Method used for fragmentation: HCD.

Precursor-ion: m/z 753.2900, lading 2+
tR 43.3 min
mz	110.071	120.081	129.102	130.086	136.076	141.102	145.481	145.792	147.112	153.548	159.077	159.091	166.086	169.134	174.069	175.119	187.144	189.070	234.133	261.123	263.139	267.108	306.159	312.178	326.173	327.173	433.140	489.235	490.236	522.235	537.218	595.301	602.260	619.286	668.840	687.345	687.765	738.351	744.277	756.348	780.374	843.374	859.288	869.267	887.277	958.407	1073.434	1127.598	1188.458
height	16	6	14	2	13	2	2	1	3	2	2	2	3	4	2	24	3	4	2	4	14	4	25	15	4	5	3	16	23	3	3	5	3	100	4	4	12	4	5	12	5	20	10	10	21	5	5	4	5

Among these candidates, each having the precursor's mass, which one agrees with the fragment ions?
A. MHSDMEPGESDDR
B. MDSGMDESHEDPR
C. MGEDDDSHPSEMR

C
Matched b and y ions stand at 2 for A, 2 for B and 14 for C.

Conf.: good
Fragment matches:
* 110.071 = immonium H
* 175.119 = y1
* 189.070 = b2
* 306.159 = y2
* 433.140 = b4
* 522.235 = y4
* 537.218 = y9 2+
* 602.260 = y5-NH3
* 619.286 = y5
* 687.765 = y12 2+
* 744.277 = p-H2O 2+
* 756.348 = y6
* 843.374 = y7
* 859.288 = a8
* 869.267 = b8-H2O
* 887.277 = b8
* 958.407 = y8
* 1073.434 = y9
* 1188.458 = y10